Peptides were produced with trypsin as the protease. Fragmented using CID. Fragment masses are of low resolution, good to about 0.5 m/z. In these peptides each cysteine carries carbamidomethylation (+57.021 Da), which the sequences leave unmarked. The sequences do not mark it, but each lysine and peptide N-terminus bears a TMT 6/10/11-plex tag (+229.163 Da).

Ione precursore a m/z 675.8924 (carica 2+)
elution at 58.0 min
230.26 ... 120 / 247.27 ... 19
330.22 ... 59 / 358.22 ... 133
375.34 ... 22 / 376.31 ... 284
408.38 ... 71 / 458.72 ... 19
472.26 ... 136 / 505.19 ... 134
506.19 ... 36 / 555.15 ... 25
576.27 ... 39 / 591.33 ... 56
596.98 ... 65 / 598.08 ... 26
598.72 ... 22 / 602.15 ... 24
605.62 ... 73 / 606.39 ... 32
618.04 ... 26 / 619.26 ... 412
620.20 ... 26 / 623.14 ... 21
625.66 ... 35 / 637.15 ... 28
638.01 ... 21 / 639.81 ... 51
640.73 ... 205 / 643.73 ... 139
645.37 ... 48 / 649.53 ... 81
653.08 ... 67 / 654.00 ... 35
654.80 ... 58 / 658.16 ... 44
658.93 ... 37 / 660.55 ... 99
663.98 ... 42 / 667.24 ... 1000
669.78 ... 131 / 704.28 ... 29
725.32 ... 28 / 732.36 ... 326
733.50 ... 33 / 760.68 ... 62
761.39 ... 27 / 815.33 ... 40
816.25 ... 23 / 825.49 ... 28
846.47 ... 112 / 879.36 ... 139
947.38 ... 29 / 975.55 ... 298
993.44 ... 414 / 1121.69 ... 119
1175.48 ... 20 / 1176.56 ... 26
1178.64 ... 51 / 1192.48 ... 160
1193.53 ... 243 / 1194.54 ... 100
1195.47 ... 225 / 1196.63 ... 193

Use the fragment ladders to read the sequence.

The precursor at m/z 675.8924 with charge 2+ has a neutral mass of 1349.770 Da.

y ladder, read from the C-terminal end, beginning with water plus a proton (19.018):
y1 376.31: +357.29 = K(+229.16)
y2 505.19: +128.88 = E
y4 732.36: +227.17 = maybe A + R, or L/I + N, or Q + V; order not shown
y5 879.36: +147.00 = F
y6 993.44: +114.08 = N
Gap from the last y ion to MH+: 357.34 = Q with the terminal +229.16

b ions read from the N-terminal end; the starting point is a proton (1.007):
b2 472.26: +471.25 = maybe E + L/I, or N + Q, after taking off the terminal +229.16; order not shown
b ion 846.47: +374.21 = residues left unassigned
The last b ion falls 486.30 short of MH+ minus water, which corresponds to maybe E + K(+229.16); order not shown

Combined: QNF[gap 227.17]EK. These steps give only the mass of each gap.

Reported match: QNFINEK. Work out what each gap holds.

IN accounts for the 227.17 gap (calc. 227.127).
The whole peptide comes to 1349.771 Da, against 1349.770 measured.

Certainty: very high, 98%
Annotated peaks:
- 330.22: a1
- 358.22: b1 or y1-H2O
- 376.31: y1
- 472.26: b2
- 505.19: y2
- 506.19: y2 M+1
- 591.33: a3
- 619.26: y3 or b3
- 667.24: prec-H2O^2
- 732.36: y4
- 733.50: y4 M+1
- 846.47: b5
- 879.36: y5
- 975.55: b6 or y6-H2O
- 993.44: y6